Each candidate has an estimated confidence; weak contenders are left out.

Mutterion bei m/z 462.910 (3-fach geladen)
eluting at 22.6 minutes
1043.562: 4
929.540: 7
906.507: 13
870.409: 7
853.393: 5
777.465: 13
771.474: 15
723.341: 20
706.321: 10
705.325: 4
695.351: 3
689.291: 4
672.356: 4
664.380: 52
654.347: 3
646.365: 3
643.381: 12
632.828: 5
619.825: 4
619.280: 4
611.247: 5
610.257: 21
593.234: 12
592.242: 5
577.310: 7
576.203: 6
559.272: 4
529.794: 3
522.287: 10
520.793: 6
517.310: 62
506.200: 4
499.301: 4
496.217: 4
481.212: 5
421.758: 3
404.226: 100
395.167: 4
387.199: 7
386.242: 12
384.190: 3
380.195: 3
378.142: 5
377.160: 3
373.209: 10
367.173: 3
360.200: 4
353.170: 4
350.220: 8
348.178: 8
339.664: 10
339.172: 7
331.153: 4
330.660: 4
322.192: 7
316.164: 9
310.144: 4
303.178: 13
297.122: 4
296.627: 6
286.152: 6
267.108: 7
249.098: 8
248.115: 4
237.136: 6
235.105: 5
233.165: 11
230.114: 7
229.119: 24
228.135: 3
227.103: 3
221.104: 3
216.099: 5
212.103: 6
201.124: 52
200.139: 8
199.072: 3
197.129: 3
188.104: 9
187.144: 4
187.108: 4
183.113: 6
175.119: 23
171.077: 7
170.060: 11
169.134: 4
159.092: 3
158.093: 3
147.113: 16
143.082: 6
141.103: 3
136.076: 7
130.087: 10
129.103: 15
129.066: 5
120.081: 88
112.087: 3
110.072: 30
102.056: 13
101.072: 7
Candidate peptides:
#1 NTQHEIFITQR: 0.99
Formula: C60H95N19O19
Calculated mass: 1385.7052 Da
Share of listed intensity explained: 62%
Cleavages seen: 9 of 10
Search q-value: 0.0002
Fragment ions: 175.12 (y1+), 303.18 (y2+), 404.23 (y3+), 517.31 (y4+), 664.38 (y5+), 777.47 (y6+), 906.51 (y7+), 1043.56 (y8+), 522.29 (y8++), 216.10 (b2+), 481.21 (b4+), 610.26 (b5+), 723.34 (b6+), 870.41 (b7+), 158.09 (y1-NH3+), 286.15 (y2-NH3+), 387.20 (y3-NH3+), 499.30 (y4-H2O+), 646.37 (y5-H2O+), 577.31 (y9-H2O++), 199.07 (b2-NH3+), 592.24 (b5-H2O+), 593.23 (b5-NH3+), 296.63 (b5-H2O++), 297.12 (b5-NH3++), 705.33 (b6-H2O+), 706.32 (b6-NH3+), 353.17 (b6-H2O++), 853.39 (b7-NH3+), 188.10 (a2+), 316.16 (a3+), 695.35 (a6+), 212.10 (internal TQ-H2O), 230.11 (internal TQ), 249.10 (internal HE-H2O), 267.11 (internal HE), 367.17 (internal TQH), 377.16 (internal QHE-H2O), 380.20 (internal HEI), 395.17 (internal QHE), 496.22 (internal TQHE), 101.07 (immonium Q), 102.06 (immonium E), 110.07 (immonium H), 112.09 (immonium R-NH3), 120.08 (immonium F)

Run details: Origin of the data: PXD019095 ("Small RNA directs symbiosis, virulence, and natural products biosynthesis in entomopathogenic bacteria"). Species of origin: Photorhabdus laumondii. Digested with trypsin. Acquisition was done on Q Exactive.